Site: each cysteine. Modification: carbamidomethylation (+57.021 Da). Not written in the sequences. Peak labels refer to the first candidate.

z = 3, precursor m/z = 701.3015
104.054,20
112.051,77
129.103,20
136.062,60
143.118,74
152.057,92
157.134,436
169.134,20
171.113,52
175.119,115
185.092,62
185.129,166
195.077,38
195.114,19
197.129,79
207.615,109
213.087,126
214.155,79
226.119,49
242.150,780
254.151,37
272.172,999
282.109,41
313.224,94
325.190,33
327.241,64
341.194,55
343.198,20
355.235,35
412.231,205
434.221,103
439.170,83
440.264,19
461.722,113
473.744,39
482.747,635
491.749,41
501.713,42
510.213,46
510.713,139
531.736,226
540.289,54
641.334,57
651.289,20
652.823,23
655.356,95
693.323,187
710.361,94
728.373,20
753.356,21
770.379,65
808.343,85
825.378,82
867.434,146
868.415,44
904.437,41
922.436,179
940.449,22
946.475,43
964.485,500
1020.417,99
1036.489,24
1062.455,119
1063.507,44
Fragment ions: 175.119 [y1 +R]; 272.172 [y2 +P]; 439.170 [y3 +S[Phospho]]; 510.213 [y4 +A]; 185.129 [b2 +AI]; 242.150 [b3 +G]; 355.235 [b4 +L]; 341.194 [y3-H3PO4]; 412.231 [y4-H3PO4]; 540.289 [y5-H3PO4]; 641.334 [y6-H3PO4]; 808.343 [y7-H3PO4]; 1020.417 [y9-H3PO4]; 510.713 [y9-H3PO4++]; 157.134 [a2]; 214.155 [a3]; 327.241 [a4]; 143.118 [internal-IG-CO]; 171.113 [internal-IG]; 185.092 [internal-PD-CO]; 213.087 [internal-PD]
Matches:
1. AIGLTGNGSVNPDS[Phospho]TQAS[Phospho]PR	weak, 55%
2. AIGLTGNGS[Phospho]VNPDSTQAS[Phospho]PR	very weak, 30%
3. AIGLT[Phospho]GNGSVNPDSTQAS[Phospho]PR	very weak, 10%
Source protein: Lysophospholipase nte1 (nte1, Q7S8J1); Organism: Neurospora crassa

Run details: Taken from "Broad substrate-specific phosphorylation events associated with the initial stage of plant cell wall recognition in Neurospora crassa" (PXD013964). Source organism: Neurospora crassa. Sample conditions: strain: FGSC 2489; genotype: wild type; medium: Vogel's salts, pre-grown on 2% sucrose; treatment: D-glucose; dose: 2 mM; time: 2 minute; extract: IMAC phosphopeptide enrichment. Digestion of the proteins employed trypsin. Which instrument? Q Exactive.